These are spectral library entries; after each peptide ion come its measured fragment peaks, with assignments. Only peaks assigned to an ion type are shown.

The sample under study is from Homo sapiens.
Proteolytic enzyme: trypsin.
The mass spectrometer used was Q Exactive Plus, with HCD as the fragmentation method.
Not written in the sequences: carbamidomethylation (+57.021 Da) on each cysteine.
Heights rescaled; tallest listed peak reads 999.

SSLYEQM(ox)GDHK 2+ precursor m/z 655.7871
102.055	120	immonium E
110.071	448	immonium H
129.102	333	y1-H2O
130.086	210	y1-NH3
136.075	844	immonium Y
147.076	221	a2
147.113	319	y1
157.060	129	b2-H2O
173.128	202	int. SL-CO
175.072	388	b2
201.124	110	int. SL
249.159	411	int. LY-CO
265.118	149	int. YE-CO
266.161	218	y2-H2O
270.144	999	b3-H2O
277.154	148	int. LY
284.172	832	y2
288.154	336	b3
293.113	268	int. YE
399.198	94	y3
456.216	185	y4
512.212	297	y8^2
539.257	199	y5-CH4SO
568.753	101	y9^2
569.257	115	y9^2 isotope
603.254	361	y5
623.785	147	p-CH4SO^2
667.313	165	y6-CH4SO
713.302	130	y6-H2O
714.281	243	y6-NH3
731.312	201	y6
796.357	456	y7-CH4SO
842.341	268	y7-H2O
860.359	692	y7
959.423	614	y8-CH4SO
1023.416	615	y8
Estimated confidence: 0.99

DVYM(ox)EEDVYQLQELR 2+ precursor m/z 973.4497
102.055	81	immonium E
136.076	872	immonium Y
175.120	413	y1
187.108	185	a2
215.102	230	b2
277.084	189	int. M(ox)E
288.202	346	y2
311.107	392	int. YM(ox)
378.168	402	b3
406.125	121	int. M(ox)EE
417.247	339	y3
440.147	181	int. YM(ox)E
521.153	130	int. M(ox)EED
527.289	90	y4-H2O
545.304	474	y4
569.192	142	int. YM(ox)EE
658.390	330	y5
786.448	395	y6
949.508	999	y7
997.376	96	b8
1048.575	401	y8
1163.609	427	y9
1274.626	81	y10-H2O
1292.646	463	y10
1404.683	97	y11-NH3
1421.692	511	y11
Estimated confidence: 0.99

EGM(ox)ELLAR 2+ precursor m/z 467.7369
102.055	147	a1
158.093	76	y1-NH3
169.061	75	b2-H2O
175.119	502	y1
187.071	41	b2
205.064	42	int. GM(ox)
229.128	60	y2-NH3
243.134	48	int. EL
246.156	522	y2
259.074	62	int. M(ox)E-H2O
270.108	57	b3-CH4SO
277.086	175	int. M(ox)E
316.096	621	b3-H2O
334.108	68	b3
342.213	52	y3-NH3
359.240	999	y3
445.139	344	b4-H2O
472.324	576	y4
583.356	234	y5-H2O
601.366	530	y5
684.403	53	y6-CH4SO
Estimated confidence: 0.99